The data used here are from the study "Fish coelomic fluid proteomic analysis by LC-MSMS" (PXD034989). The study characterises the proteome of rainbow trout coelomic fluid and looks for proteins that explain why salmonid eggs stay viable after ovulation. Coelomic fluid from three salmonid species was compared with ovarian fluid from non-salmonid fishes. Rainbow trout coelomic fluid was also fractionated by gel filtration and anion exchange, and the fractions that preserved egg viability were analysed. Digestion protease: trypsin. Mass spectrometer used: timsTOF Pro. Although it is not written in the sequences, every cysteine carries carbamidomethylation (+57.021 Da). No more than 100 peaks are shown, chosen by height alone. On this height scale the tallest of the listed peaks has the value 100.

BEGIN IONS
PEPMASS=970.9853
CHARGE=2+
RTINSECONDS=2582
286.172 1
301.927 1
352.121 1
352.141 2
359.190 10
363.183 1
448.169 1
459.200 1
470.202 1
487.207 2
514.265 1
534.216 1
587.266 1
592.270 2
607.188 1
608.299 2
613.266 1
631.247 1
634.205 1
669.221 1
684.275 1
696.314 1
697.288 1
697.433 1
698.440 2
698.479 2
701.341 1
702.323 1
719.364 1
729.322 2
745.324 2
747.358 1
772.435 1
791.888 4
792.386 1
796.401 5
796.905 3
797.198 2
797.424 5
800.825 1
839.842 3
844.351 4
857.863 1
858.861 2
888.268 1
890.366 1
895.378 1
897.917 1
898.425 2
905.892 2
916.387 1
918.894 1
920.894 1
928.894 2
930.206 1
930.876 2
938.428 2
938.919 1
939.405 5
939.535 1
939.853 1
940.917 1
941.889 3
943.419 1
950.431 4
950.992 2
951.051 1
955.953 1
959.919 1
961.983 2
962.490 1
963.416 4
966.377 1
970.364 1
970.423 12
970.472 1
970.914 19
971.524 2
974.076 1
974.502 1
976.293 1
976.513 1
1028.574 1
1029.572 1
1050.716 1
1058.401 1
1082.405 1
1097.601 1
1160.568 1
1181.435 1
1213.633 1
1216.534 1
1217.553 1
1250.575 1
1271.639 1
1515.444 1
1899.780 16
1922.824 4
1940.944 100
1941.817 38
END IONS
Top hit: YWHEIDASQNPLKPDK 90%
PTMs: none; Formula: C88H129N23O27; Monoisotopic mass: 1939.9428 Da; Precursor error: +6.8 ppm; Measured neutral mass: 1939.956 Da; Order not fixed by the main ion series: Y1-W2, E4-I5, A7-S8, Q9-N10, P11-K13, P14-D15
Ions assigned: 359.19 y3, 487.21 b3, 697.43 y6, 719.36 y13-NH3²⁺, 729.32 b5, 791.89 b13²⁺, 792.39 b13²⁺ isotope, 796.40 y14²⁺, 796.91 y14²⁺ isotope, 844.35 b6, 897.92 b15²⁺, 898.43 b15²⁺ isotope, 939.54 y8, 961.98 precursor-H2O²⁺, 962.49 precursor-H2O²⁺ isotope, 1097.60 y10, 1940.94 precursor